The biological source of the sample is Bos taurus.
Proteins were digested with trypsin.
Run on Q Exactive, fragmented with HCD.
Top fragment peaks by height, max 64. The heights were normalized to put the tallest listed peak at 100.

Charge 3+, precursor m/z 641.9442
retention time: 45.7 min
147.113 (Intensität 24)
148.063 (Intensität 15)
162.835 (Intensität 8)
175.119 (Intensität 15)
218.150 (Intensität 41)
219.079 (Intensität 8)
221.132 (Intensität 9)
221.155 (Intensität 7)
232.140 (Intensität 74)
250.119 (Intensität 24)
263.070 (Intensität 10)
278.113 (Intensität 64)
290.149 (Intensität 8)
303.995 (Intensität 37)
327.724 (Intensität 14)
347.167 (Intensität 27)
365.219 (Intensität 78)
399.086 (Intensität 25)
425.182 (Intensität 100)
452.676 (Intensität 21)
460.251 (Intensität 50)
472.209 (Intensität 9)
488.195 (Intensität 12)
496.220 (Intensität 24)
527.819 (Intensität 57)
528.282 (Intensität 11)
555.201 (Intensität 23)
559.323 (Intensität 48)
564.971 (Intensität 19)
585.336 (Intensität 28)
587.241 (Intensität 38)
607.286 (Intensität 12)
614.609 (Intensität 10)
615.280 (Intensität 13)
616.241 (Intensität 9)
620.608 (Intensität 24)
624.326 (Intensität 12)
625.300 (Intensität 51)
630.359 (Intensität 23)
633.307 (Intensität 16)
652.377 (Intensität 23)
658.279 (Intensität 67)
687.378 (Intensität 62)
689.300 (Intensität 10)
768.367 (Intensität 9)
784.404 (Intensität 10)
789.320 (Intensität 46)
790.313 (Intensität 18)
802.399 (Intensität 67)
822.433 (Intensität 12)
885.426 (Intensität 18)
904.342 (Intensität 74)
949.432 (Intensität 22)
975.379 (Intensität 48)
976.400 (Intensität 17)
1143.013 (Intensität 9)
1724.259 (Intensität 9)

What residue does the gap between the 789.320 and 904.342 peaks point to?
Delta = 115.022; match: aspartate (D) (residue mass 115.027).

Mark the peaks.
y1 +R at 175.119; y2 +G at 232.140; y3 +D at 347.167; y4 +L at 460.251; y5 +V at 559.323; y6 +A at 630.359; y7 +G at 687.378; y8 +D at 802.399; y9 +M[Oxidation] at 949.432; b5 at 587.241; b6 +A at 658.279; b7 +M at 789.320; b8 +D at 904.342; b8++ at 452.676; b9 +A at 975.379; b9++ at 488.195; p-CH4SO+++ at 620.608; internal-AM[Oxidation] at 219.079; internal-M[Oxidation]D at 263.070

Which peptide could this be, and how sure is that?
RDAEDAMDAM[Oxidation]DGAVLDGR
Probability: 99%

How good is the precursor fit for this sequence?
The error is +0.5 ppm relative to the theoretical m/z of 641.9439.